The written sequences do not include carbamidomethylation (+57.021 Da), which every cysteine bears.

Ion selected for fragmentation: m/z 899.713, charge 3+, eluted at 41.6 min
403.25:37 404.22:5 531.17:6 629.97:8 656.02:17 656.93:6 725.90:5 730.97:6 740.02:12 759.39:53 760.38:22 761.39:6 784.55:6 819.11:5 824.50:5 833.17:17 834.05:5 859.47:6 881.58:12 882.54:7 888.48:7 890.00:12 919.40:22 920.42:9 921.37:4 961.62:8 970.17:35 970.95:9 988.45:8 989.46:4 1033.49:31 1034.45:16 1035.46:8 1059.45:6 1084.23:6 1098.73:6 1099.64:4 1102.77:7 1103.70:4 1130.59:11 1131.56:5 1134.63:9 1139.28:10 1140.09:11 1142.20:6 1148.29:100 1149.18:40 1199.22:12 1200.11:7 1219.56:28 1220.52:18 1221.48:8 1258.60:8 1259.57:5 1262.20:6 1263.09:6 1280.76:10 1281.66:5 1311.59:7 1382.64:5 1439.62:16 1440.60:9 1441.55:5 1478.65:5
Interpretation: HYDDKEAEAAQGYWNCPCVPMR 0.99
Formula: C115H165N33O37S3
Calculated monoisotopic mass: 2696.1206 Da
Matched intensity: 69%
Backbone bonds with an ion: 15 of 21
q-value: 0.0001
Organism: Chlamydomonas reinhardtii
Residues whose order the peaks leave open: K5-A7, P17-V19, P20-M21
Annotation: 403.25 [y3]; 404.22 [y3 iso1]; 531.17 [b4]; 629.97 [b11++]; 730.97 [b13-H2O++]; 740.02 [b13++]; 759.39 [y6]; 784.55 [y12++]; 833.17 [b14++]; 859.47 [b7]; 890.00 [b15++]; 919.40 [y7]; 920.42 [y7 iso1]; 970.17 [b16++]; 988.45 [b8]; 989.46 [b8 iso1]; 1033.49 [y8]; 1034.45 [y8 iso1]; 1059.45 [b9]; 1084.23 [y18++]; 1130.59 [b10]; 1131.56 [b10 iso1]; 1139.28 [b19-H2O++]; 1148.29 [b19++]; 1199.22 [y20++]; 1219.56 [y9]; 1220.52 [y9 iso1]; 1258.60 [b11]; 1259.57 [b11 iso1]; 1262.20 [b21++]; 1280.76 [y21++]; 1382.64 [y10]; 1439.62 [y11]; 1440.60 [y11 iso1]; 1478.65 [b13]

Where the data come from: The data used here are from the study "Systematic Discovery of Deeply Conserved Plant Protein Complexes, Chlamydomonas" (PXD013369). Origin (species): Chlamydomonas reinhardtii. The proteins were cleaved with trypsin. Dissociation method: CID. Low-resolution MS/MS; allow 0.5 m/z on fragment masses.